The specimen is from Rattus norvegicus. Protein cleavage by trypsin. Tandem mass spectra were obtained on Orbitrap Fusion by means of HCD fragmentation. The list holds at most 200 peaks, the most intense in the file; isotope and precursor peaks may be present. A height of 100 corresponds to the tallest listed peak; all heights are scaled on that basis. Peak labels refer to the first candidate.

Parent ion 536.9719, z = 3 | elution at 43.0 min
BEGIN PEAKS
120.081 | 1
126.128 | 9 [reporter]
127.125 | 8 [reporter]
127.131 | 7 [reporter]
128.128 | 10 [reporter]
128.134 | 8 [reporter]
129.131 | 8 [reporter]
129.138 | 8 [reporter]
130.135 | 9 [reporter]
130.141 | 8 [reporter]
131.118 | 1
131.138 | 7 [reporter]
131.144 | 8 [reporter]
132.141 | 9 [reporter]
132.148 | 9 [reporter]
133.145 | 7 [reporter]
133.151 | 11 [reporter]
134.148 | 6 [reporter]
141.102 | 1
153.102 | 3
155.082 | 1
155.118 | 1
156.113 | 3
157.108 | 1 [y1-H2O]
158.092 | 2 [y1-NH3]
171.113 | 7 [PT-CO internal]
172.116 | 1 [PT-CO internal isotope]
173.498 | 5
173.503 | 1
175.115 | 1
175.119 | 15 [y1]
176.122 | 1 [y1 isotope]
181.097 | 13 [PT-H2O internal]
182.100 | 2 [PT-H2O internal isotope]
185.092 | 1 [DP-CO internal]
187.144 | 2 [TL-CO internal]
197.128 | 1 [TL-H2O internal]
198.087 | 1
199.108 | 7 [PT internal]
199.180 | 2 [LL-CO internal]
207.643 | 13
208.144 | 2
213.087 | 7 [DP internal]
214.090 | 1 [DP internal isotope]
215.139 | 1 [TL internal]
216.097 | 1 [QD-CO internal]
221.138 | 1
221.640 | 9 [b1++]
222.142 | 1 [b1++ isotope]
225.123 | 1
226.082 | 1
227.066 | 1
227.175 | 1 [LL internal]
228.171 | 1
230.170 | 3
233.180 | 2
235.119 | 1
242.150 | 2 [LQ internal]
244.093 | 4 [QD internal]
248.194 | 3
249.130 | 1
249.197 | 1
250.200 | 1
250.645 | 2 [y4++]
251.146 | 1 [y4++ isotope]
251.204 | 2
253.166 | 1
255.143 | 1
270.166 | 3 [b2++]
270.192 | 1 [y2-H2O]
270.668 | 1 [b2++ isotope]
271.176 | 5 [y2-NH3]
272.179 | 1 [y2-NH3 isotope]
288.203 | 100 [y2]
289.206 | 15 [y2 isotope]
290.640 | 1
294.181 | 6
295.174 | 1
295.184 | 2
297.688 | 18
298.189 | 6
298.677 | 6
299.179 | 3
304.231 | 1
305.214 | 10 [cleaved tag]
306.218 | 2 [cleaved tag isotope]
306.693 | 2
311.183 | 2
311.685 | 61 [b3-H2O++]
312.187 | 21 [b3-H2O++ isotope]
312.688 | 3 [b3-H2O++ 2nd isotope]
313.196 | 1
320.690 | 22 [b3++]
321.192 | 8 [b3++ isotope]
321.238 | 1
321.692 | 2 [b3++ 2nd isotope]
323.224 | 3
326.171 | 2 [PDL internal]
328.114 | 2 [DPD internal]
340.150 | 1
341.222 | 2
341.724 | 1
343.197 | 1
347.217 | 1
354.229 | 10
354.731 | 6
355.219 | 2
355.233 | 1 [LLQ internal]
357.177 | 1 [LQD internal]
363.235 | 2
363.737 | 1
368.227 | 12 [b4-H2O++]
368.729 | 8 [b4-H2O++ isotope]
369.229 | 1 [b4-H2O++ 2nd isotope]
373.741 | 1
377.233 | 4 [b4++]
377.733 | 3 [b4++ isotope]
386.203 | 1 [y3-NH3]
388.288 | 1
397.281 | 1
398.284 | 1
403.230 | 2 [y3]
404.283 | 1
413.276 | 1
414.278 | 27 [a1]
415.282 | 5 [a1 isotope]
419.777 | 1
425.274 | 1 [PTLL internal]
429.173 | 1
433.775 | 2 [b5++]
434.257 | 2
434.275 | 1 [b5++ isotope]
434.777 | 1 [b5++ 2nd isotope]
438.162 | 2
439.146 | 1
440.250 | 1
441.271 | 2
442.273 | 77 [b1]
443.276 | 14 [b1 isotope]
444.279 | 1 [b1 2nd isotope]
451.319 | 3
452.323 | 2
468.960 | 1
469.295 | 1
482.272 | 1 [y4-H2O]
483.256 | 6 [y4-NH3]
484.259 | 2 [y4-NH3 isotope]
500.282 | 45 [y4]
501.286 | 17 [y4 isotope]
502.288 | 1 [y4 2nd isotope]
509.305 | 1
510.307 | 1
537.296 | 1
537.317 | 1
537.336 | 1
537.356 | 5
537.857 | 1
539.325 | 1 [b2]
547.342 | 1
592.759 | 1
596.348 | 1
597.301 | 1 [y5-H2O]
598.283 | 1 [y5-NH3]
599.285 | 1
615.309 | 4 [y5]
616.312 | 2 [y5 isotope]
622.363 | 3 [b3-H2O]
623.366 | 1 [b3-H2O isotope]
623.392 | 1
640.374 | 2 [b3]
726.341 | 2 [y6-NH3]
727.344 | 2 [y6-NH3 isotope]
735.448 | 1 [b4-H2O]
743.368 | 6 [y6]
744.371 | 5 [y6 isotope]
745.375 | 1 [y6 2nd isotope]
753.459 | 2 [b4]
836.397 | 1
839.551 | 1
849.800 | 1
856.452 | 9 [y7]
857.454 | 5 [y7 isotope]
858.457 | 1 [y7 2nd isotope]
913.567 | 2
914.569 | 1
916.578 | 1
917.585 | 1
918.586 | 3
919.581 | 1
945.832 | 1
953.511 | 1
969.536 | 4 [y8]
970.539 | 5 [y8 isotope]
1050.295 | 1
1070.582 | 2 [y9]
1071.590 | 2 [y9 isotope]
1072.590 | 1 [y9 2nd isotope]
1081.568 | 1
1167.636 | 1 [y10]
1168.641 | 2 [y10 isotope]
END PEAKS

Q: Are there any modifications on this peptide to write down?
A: Yes, the peptide has a TMTpro tag on the N-terminus.

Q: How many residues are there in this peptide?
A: Length: 11 residues.

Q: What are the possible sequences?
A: [TMTpro]-HPTLLQDPDLR
How sure: very strong, 99%

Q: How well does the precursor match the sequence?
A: Expected m/z 536.9725; deviation -1.1 ppm.

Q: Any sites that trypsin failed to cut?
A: No site was missed.

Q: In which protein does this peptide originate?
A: Sorting nexin-2 (Snx2, F7ENB2), residues 249 to 259 (shared; other genes: 1).